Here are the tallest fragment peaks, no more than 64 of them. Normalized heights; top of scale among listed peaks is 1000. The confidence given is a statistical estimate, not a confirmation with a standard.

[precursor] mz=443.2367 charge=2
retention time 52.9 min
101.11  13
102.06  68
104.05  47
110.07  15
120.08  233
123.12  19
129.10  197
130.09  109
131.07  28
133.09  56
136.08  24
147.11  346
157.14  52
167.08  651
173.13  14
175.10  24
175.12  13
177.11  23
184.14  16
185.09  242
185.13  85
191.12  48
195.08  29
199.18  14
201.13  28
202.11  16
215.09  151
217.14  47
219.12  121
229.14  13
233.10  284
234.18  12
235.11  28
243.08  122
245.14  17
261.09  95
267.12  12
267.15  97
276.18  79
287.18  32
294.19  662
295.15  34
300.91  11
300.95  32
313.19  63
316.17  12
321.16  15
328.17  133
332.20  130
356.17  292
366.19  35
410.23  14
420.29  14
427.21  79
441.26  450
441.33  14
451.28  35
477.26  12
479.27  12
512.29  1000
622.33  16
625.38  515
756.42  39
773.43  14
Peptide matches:
- EMIAFFK	0.99
Mods: none
Calculated mass: 884.4466 Da
Precursor error: +13.8 ppm
Share of listed intensity explained: 75%
Backbone bonds with an ion: 6 of 6
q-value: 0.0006
Observed mass: 884.459 Da
Annotation: y1 at 147.11; y2 at 294.19; y3 at 441.26; y4 at 512.29; y5 at 625.38; y5++ at 313.19; y6 at 756.42; b2 at 261.09; y1-H2O at 129.10; y1-NH3 at 130.09; y2-H2O at 276.18; b2-H2O at 243.08; b3-H2O at 356.17; b4-H2O at 427.21; a1 at 102.06; a2 at 233.10; internal IA-CO at 157.14; internal IA at 185.13; internal AF-CO at 191.12; internal MI-CO at 217.14; internal AF at 219.12; internal MI at 245.14; internal FF-CO at 267.15; internal FF at 295.15; internal MIA at 316.17; internal IAF at 332.20; internal AFF at 366.19; internal IAFF at 479.27; immonium K at 101.11; immonium M at 104.05; immonium F at 120.08

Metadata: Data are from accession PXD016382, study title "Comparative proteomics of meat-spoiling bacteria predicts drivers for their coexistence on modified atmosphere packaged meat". Protein digestion was performed with trypsin. Note that the data were acquired on Q Exactive HF-X with HCD fragmentation.